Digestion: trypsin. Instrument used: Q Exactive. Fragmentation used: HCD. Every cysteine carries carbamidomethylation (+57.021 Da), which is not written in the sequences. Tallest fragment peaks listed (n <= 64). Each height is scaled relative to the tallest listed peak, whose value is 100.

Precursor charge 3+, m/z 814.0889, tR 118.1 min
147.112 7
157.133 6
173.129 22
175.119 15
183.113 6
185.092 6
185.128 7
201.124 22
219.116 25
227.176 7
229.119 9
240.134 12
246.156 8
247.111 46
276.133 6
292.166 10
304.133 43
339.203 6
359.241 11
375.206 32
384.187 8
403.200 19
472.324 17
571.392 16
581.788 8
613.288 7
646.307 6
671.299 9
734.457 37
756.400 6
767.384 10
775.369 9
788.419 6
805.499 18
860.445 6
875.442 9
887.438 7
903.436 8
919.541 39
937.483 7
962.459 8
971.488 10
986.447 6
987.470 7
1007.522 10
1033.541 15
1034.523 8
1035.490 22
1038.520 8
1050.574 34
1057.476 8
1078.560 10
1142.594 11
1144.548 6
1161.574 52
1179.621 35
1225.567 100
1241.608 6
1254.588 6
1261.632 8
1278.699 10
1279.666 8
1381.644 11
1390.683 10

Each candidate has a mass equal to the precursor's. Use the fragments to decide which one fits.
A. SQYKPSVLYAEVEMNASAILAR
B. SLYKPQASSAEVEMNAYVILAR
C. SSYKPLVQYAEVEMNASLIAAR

SLYKPQASSAEVEMNAYVILAR, listed as B. Ion types: b and y; matched: 4 for A, 17 for B and 2 for C.

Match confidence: 0.99
Fragment ions:
- y8, 919.541
- y6, 734.457
- y10, 1179.621
- y9, 1050.574
- b2, 201.124
- a2, 173.129
- y7, 805.499
- y4, 472.324
- y5, 571.392
- y1, 175.119
- b10, 1033.541
- y3, 359.241
- b13, 1390.683
- y11, 1278.699
- b11²⁺, 581.788
- y2, 246.156
- internal-PQAS, 384.187
- b12, 1261.632
- b2-H2O, 183.113
- b11-H2O, 1144.548
- b7, 788.419
Probably mixed in: M[Oxidation]VGVPAAFDMM[Oxidation]LTGR (2+, m/z 814.39): b2 247.111, b3 304.133, b4 403.200, y8 986.447, y9 1057.476, y11 1225.567